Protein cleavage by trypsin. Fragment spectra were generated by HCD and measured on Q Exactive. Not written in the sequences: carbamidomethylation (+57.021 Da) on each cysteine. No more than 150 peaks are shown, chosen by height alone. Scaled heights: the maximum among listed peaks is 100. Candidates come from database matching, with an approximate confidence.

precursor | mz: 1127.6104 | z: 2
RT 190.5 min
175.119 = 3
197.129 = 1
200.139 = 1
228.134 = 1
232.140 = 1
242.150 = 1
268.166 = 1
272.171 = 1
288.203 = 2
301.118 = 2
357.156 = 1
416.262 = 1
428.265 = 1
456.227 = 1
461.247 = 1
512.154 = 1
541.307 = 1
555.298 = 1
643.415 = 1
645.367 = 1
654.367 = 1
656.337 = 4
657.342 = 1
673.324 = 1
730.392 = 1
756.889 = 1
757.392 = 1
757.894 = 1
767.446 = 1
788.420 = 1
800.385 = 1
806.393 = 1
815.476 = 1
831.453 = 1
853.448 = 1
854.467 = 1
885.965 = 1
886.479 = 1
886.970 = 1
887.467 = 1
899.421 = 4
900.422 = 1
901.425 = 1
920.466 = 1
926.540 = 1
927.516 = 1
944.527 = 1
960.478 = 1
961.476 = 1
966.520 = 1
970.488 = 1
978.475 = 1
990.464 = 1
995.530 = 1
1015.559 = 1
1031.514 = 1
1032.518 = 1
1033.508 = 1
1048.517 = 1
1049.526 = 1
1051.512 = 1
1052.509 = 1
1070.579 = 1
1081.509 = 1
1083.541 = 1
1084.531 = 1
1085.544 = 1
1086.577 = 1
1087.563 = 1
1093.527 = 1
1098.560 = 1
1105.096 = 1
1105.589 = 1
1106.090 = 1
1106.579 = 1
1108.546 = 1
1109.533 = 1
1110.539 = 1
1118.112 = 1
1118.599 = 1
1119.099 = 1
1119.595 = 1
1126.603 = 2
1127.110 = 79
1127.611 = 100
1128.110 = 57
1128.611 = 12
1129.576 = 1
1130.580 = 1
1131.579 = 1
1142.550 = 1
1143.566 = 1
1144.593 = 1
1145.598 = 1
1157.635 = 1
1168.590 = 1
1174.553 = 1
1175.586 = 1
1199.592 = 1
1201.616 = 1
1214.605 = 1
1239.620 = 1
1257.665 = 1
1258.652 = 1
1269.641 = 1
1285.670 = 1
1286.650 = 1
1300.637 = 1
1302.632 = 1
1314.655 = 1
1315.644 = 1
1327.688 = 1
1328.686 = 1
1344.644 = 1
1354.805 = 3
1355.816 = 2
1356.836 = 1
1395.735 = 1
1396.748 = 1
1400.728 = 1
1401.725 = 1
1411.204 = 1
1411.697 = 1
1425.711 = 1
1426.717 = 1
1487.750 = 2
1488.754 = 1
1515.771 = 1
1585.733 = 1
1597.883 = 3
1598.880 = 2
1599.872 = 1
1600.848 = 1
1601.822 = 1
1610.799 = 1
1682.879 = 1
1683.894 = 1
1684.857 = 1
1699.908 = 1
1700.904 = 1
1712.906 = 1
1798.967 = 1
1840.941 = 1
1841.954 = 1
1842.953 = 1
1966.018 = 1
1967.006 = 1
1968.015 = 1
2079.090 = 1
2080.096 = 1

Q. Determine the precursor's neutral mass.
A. From (m/z − 1.00728) × 2 we get 2253.206 Da.

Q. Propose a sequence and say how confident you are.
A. PVCVVVLSDQAAAEGLTQQLR (0.90)

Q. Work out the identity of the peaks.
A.
ion	m/z
y1	175.119
y2	288.203
y14	1487.750
precursor-H2O^2+	1118.599
b5	555.298
y15	1600.848
precursor-H2O^2+ iso1	1119.099
b6	654.367
b4	456.227
precursor-H2O^2+ iso2	1119.595
y16	1699.908
y16-NH3 iso1	1683.894
y16-NH3	1682.879
y14 iso1	1488.754
y10	1086.577
y13 iso1	1401.725
y13	1400.728
y12	1285.670
b3	357.156
y8	944.527
y11	1157.635
y16 iso1	1700.904
b2	197.129
y9	1015.559
y17	1798.967
b12	1239.620
y5	645.367
y7	815.476
b7	767.446
y20-NH3^2+	1070.579
b8	854.467
b11	1168.590
y3	416.262

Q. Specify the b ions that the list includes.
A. b2, b3, b4, b5, b6, b7, b8, b11 and b12.

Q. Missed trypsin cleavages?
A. No.

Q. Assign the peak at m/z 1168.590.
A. The ion b11 accounts for m/z 1168.590: the first 11 residues (PVCVVVLSDQA), charge 1+.